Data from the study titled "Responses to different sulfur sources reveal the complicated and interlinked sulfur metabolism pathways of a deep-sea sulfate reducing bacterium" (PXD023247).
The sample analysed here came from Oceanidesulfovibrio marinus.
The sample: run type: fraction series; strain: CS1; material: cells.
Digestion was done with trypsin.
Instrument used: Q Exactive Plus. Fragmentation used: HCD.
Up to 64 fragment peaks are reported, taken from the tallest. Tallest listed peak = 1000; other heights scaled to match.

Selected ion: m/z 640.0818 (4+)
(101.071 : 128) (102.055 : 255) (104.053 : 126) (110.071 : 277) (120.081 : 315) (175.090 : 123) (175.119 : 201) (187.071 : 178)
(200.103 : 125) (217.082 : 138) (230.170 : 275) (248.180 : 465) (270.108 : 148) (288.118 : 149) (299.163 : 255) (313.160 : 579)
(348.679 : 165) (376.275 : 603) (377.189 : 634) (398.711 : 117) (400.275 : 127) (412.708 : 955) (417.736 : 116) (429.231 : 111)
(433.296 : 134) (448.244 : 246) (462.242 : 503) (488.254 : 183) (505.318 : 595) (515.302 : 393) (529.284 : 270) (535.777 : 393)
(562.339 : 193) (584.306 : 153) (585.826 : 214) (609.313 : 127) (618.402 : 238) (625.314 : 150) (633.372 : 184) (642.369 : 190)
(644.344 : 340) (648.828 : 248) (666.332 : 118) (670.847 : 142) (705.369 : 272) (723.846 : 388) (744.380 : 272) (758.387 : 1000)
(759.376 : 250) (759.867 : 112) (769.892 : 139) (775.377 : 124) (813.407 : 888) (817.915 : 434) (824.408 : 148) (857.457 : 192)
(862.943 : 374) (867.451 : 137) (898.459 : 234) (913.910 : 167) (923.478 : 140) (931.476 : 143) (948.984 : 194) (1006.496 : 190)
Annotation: b6 2+ at 412.708, b5 2+ at 377.189, y1 at 376.275, y2 at 505.318, b3 2+ at 313.160, b7 2+ at 462.242, y12 2+ at 817.915, b8 2+ at 535.777, b11 2+ at 723.846, Imm-F at 120.081, Imm-H at 110.071, cleaved tag at 230.170, y11 2+ at 744.380, Imm-E at 102.055, y3 at 618.402, b2 at 488.254, int(DA) at 187.071, b15 2+ at 913.910, b4 2+ at 348.679, b3 at 625.314, int(DAT) at 288.118, b6 at 824.408, int(DAT-H2O) at 270.108, y15 2+ at 931.476, y10 2+ at 670.847, b7 at 923.478, y13 2+ at 867.451, b9 2+ at 609.313, int(AGA) at 200.103, b10 2+ at 666.332
Peptide candidates:
- [+229.1629]-EEHAGAVFFNDATGELIEK[+229.1629] plus a sodium ion in place of a proton (+21.982 Da), site not determined: 90%
Organism: Oceanidesulfovibrio marinus | Precursor neutral mass: 2556.298 Da